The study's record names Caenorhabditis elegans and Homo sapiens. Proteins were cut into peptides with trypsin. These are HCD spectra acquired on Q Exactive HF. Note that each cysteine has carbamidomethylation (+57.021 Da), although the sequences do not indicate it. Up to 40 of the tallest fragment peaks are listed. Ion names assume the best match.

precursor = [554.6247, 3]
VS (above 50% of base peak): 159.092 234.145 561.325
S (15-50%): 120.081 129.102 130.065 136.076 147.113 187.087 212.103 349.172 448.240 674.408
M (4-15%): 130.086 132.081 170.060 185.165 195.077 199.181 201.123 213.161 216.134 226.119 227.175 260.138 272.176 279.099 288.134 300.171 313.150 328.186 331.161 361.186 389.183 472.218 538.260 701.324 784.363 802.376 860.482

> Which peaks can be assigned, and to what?
147.113,y1
234.145,y2
349.172,y3
448.240,y4
561.325,y5
674.408,y6
860.482,y7
212.103,b2
313.150,b3
538.260,b6
701.324,b7
802.376,b8
129.102,y1-H2O
130.086,y1-NH3
216.134,y2-H2O
331.161,y3-H2O
195.077,b2-NH3
784.363,b8-H2O
185.165,LV-CO internal
199.181,IL-CO internal
213.161,LV internal
226.119,PGA internal
227.175,IL internal
260.138,TW-CO internal
272.176,WI-CO internal
288.134,TW internal
300.171,WI internal
328.186,LVD internal
389.183,PGAY internal
136.076,imm(Y)
159.092,imm(W)

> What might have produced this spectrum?
NPTPGAYTWILVDSK
Conf.: confident

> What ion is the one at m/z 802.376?
You are looking at b8 at m/z 802.376, which corresponds to the first 8 residues (NPTPGAYT), charge 1+.

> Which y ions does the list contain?
y1, y2, y3, y4, y5, y6 and y7.

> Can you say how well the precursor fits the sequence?
The m/z calculates to 554.6226, so the error is +3.7 ppm.